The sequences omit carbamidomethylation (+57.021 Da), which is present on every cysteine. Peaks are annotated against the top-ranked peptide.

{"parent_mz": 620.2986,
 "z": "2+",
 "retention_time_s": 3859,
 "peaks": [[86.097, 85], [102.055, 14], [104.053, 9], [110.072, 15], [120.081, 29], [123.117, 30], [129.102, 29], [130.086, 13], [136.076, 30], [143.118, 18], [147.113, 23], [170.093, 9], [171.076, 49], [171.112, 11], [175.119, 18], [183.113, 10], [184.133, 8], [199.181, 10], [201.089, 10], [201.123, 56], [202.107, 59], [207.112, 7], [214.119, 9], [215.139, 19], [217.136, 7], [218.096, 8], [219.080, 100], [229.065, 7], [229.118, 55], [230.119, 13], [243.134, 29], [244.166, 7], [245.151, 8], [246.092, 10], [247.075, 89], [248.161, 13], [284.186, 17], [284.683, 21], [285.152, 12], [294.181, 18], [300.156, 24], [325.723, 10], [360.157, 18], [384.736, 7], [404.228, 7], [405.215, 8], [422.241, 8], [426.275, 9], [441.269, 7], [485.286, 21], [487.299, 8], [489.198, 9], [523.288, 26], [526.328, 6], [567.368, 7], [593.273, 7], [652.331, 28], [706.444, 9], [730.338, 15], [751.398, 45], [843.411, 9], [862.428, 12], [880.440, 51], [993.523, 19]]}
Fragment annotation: 147.11 y1 +K, 294.18 y2 +F, 422.24 y3 +Q, 523.29 y4 +T, 652.33 y5 +E, 751.40 y6 +V, 880.44 y7 +E, 993.52 y8 +I, 247.08 b2 +DM, 360.16 b3 +I, 489.20 b4 +E, 129.10 y1-H2O, 130.09 y1-NH3, 404.23 y3-H2O, 405.22 y3-NH3, 862.43 y7-H2O, 229.07 b2-H2O, 219.08 a2, 201.12 internal-EV-CO, 215.14 internal-IE-CO, 229.12 internal-EV, 243.13 internal-IE, 86.10 imm L/I, 102.06 imm E, 104.05 imm M, 120.08 imm F, 230.12 internal-EV+i
Sequence: DMIEVETQFK (very high, 99%)
Molecular formula: C54H86N12O19S; Theoretical neutral mass: 1238.5853 Da; Error: -2.1 ppm; Organism: Mus musculus; Measured neutral mass: 1238.583 Da; Order not shown by the fragments: D1-M2

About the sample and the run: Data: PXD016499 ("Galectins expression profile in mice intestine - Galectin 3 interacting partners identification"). The sample was obtained from Mus musculus. The sample: strain: C57BL/6; material: jejunum enterocytes. Protein cleavage by trypsin. How were the ions fragmented? By HCD.